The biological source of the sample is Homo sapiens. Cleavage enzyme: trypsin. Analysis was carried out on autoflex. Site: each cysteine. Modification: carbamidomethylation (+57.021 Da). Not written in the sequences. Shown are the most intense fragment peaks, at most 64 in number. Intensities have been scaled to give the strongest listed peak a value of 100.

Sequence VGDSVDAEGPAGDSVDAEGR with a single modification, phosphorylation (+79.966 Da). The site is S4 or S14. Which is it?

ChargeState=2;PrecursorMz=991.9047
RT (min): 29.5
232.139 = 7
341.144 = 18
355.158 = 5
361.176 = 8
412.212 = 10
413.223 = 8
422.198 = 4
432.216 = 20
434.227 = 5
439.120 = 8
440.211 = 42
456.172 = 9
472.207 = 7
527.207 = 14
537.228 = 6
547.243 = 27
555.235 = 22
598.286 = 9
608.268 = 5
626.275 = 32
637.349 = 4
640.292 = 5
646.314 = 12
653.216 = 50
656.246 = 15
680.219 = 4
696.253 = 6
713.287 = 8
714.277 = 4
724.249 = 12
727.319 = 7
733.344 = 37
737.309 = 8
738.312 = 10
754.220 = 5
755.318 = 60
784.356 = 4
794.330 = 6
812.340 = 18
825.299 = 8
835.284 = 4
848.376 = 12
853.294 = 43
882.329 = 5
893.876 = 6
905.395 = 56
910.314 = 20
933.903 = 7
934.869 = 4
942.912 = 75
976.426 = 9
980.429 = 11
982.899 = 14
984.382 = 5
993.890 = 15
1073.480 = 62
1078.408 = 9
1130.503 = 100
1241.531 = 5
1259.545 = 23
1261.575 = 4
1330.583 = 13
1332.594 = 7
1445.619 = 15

S4 is the site: VGDS(+79.97)VDAEGPAGDSVDAEGR. S4, not S14, is consistent with y9 at 905.395, y11 at 1073.480 and y12 at 1130.503.

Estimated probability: 0.99
Assignments:
m/z 232.139: y2
m/z 341.144: b4-H3PO4
m/z 355.158: AEGP internal
m/z 361.176: y3
m/z 432.216: y4
m/z 439.120: b4
m/z 440.211: b5-H3PO4
m/z 547.243: y5
m/z 555.235: b6-H3PO4
m/z 626.275: b7-H3PO4
m/z 646.314: y6
m/z 653.216: b6
m/z 696.253: a7
m/z 724.249: b7
m/z 733.344: y7
m/z 755.318: b8-H3PO4
m/z 812.340: b9-H3PO4
m/z 825.299: a8
m/z 835.284: b8-H2O
m/z 848.376: y8
m/z 853.294: b8
m/z 905.395: y9
m/z 910.314: b9
m/z 942.912: p-H3PO4(2+)
m/z 976.426: y10
m/z 980.429: b11-H3PO4
m/z 982.899: p-H2O(2+)
m/z 1073.480: y11
m/z 1078.408: b11
m/z 1130.503: y12
m/z 1241.531: y13-H2O
m/z 1259.545: y13
m/z 1330.583: y14
m/z 1445.619: y15